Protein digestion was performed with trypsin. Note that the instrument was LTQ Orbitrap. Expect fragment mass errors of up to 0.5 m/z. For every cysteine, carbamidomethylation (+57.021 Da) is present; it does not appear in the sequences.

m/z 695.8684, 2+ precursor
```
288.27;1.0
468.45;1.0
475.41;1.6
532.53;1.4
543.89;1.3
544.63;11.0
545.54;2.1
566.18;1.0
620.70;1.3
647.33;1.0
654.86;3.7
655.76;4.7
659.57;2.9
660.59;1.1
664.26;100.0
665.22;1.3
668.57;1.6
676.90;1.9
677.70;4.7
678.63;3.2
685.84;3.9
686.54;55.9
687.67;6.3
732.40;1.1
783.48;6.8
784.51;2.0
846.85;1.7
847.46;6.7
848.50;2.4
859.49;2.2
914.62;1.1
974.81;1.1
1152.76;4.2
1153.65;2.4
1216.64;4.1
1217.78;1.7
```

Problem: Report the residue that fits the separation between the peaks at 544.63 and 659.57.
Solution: The gap equals 114.94 and corresponds to aspartate (D), which has a residue mass of 115.03.

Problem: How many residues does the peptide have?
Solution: Residues: 11.

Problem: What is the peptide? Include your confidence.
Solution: LM(+15.99)RDAEDLQKR (0.99)

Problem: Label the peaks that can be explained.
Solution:
  544.63 y4
  545.54 y4 iso1
  659.57 y5
  660.59 y5 iso1
  686.54 parent-H2O²⁺
  847.46 b7
  848.50 b7 iso1
  859.49 y7
  1216.64 b10
  1217.78 b10 iso1

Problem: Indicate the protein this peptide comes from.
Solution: Apolipoprotein E (Apoe, P08226), residues 158 to 168.